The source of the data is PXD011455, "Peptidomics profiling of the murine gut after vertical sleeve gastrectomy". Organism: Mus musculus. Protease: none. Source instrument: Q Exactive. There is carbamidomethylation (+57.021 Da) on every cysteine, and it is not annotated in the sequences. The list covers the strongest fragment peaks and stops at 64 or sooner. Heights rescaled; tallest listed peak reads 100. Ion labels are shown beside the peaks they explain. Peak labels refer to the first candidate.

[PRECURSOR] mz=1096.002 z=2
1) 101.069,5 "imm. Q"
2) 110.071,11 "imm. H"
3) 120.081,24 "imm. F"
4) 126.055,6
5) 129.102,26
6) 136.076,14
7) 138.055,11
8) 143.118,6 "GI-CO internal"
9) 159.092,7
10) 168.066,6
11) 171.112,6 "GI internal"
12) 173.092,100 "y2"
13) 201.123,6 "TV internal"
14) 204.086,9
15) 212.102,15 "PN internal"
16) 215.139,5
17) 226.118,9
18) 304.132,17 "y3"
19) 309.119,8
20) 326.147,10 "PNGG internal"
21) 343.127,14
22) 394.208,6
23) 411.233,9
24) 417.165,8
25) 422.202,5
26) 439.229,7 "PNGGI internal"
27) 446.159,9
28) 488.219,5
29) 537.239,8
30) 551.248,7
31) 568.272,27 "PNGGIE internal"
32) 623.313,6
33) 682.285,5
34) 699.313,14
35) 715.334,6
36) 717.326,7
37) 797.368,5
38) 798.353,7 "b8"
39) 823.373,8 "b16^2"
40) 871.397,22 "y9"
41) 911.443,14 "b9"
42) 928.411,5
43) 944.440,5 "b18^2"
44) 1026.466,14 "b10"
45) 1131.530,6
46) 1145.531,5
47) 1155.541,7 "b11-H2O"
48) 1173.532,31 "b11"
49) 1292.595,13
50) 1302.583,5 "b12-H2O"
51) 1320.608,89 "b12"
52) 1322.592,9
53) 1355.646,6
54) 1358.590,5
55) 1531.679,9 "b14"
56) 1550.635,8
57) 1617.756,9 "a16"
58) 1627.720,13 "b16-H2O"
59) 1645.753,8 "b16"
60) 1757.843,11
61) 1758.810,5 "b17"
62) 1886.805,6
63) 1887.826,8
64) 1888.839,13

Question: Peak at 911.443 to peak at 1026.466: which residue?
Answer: The gap is 115.023, which matches aspartate (D), residue mass 115.027.

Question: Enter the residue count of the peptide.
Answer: 21 residues long.

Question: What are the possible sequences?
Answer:
- GMSQTVGHLDFFPNGGIEMPG (almost certain, 99%)